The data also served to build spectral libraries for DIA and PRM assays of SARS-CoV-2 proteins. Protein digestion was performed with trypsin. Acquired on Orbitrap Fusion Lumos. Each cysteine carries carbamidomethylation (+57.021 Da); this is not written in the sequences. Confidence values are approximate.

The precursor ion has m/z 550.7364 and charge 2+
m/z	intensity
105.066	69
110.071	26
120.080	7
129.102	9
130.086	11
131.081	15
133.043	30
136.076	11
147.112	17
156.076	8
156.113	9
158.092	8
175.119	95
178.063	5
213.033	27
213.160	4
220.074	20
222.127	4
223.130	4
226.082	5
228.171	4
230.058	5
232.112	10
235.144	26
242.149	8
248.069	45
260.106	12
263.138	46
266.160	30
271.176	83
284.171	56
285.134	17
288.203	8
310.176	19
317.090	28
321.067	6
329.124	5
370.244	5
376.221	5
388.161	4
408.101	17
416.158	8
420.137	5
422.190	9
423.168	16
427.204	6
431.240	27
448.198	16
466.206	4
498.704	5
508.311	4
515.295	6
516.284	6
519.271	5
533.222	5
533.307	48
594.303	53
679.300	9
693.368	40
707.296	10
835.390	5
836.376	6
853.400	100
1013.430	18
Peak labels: 147.112 y1 | 284.171 y2 | 431.240 y3 | 594.303 y4 | 693.368 y5 | 853.400 y6 | 427.204 y6^2+ | 1013.430 y7 | 248.069 b2 | 408.101 b3 | 129.102 y1-H2O | 130.086 y1-NH3 | 266.160 y2-H2O | 836.376 y6-NH3 | 498.704 y7-NH3^2+ | 230.058 b2-H2O | 220.074 a2 | 420.137 int CCV | 423.168 int CVY | 448.198 int YFH | 110.071 immonium H | 120.080 immonium F | 133.043 immonium C(cam) | 136.076 immonium Y
Possible sequences:
- SCCVYFHK [99%]
Mods: only the fixed ones | Explained intensity: 47% | Bond coverage: 7 of 7